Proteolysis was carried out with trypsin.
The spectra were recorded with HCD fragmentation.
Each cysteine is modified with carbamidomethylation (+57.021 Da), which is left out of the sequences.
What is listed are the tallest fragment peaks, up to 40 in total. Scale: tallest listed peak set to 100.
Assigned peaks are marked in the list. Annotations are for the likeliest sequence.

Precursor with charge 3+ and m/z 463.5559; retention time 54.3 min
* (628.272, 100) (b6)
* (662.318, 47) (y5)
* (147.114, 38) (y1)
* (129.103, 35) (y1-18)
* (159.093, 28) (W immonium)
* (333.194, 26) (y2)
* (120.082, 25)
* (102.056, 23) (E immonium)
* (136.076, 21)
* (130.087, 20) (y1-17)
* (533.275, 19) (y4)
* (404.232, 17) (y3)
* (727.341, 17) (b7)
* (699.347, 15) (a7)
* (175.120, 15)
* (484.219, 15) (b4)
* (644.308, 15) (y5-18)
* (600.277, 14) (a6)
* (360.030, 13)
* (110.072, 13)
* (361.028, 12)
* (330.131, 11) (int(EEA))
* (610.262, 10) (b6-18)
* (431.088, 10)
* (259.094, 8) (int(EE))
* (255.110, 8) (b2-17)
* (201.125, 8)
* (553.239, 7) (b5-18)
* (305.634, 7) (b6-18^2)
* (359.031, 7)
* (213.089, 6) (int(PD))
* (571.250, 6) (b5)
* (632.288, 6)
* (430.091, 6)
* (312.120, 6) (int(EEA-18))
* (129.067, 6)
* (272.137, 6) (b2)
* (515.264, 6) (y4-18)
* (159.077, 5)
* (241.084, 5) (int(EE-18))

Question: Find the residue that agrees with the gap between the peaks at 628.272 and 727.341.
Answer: Difference 99.069, in line with valine (V) (residue mass 99.068).

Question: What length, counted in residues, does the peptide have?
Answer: It contains 12 residues.

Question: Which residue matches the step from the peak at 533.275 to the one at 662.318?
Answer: The gap comes to 129.043. The residue that fits is glutamate (E), residue mass 129.043.

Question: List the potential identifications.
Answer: N[Deamidated]RPDSGVEEAWK (confidence 99%)

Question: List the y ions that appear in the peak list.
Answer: y1, y2, y3, y4 and y5.

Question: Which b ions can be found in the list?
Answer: b2, b4, b5, b6 and b7.

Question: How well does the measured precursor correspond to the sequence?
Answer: The calculated value is m/z 463.5529, and the resulting error is +6.5 ppm.